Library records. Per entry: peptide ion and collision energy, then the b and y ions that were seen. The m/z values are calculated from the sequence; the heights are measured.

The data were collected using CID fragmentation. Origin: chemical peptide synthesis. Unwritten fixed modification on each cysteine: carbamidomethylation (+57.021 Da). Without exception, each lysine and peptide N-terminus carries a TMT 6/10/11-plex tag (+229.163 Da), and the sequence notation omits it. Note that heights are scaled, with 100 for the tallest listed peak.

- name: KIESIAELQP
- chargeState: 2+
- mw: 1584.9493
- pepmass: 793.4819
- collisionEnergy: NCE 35
515.339 → 1 (b5 2+)
550.858 → 2 (b6 2+)
615.379 → 9 (b7 2+)
671.921 → 19 (b8 2+)
735.950 → 100 (b9 2+)
1100.708 → 1 (b6)
1229.751 → 2 (b7)
1342.835 → 4 (b8)

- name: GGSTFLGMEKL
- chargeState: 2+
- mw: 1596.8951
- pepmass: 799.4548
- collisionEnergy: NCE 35
287.192 → 4 (b1)
344.213 → 4 (b2)
431.245 → 8 (b3)
489.360 → 40 (y2)
532.293 → 14 (b4)
618.402 → 18 (y3)
656.363 → 1 (y10 2+)
679.361 → 52 (b5)
733.908 → 100 (b10 2+)
749.443 → 14 (y4)
792.445 → 11 (b6)
806.464 → 37 (y5)
849.467 → 20 (b7)
919.548 → 33 (y6)
980.507 → 16 (b8)
1066.617 → 20 (y7)
1109.550 → 41 (b9)
1167.665 → 10 (y8)
1254.697 → 5 (y9)
1311.718 → 9 (y10)

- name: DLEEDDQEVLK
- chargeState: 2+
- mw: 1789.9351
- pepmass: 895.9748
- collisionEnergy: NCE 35
345.197 → 22 (b1)
376.276 → 29 (y1)
458.281 → 12 (b2)
489.360 → 28 (y2)
587.324 → 32 (b3)
588.428 → 32 (y3)
716.366 → 24 (b4)
717.471 → 13 (y4)
831.393 → 83 (b5)
845.529 → 69 (y5)
946.420 → 100 (b6)
960.556 → 61 (y6)
1074.479 → 13 (b7)
1075.583 → 29 (y7)
1203.521 → 38 (b8)
1204.626 → 36 (y8)
1302.590 → 33 (b9)
1333.668 → 12 (y9)
1415.674 → 24 (b10)
1446.753 → 16 (y10)

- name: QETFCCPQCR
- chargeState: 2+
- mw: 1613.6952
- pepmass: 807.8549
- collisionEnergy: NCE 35
335.150 → 5 (y2)
358.229 → 43 (b1)
463.208 → 8 (y3)
487.271 → 53 (b2)
514.199 → 2 (y7 2+)
560.261 → 41 (y4)
564.723 → 2 (y8 2+)
588.319 → 30 (b3)
629.244 → 4 (y9 2+)
720.292 → 33 (y5)
735.387 → 31 (b4)
880.322 → 40 (y6)
895.418 → 42 (b5)
1027.391 → 84 (y7)
1055.449 → 80 (b6)
1128.438 → 100 (y8)
1152.502 → 7 (b7)
1257.481 → 54 (y9)
1280.560 → 31 (b8)
1440.591 → 13 (b9)

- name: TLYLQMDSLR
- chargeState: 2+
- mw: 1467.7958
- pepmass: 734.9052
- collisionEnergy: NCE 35
288.203 → 3 (y2)
331.218 → 21 (b1)
375.235 → 77 (y3)
444.302 → 27 (b2)
490.262 → 5 (y4)
513.258 → 2 (y8 2+)
607.365 → 40 (b3)
621.302 → 10 (y5)
720.449 → 31 (b4)
749.361 → 10 (y6)
848.508 → 38 (b5)
862.445 → 29 (y7)
979.548 → 15 (b6)
1025.508 → 36 (y8)
1094.575 → 100 (b7)
1138.593 → 29 (y9)
1181.607 → 14 (b8)
1294.691 → 6 (b9)

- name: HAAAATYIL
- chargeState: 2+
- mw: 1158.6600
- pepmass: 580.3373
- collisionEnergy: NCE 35
245.186 → 7 (y2)
326.192 → 1 (b5 2+)
376.716 → 12 (b6 2+)
408.249 → 2 (y3)
458.248 → 68 (b7 2+)
509.297 → 7 (y4)
514.790 → 100 (b8 2+)
651.371 → 8 (y6)
752.425 → 8 (b6)
793.445 → 1 (y8)
915.489 → 20 (b7)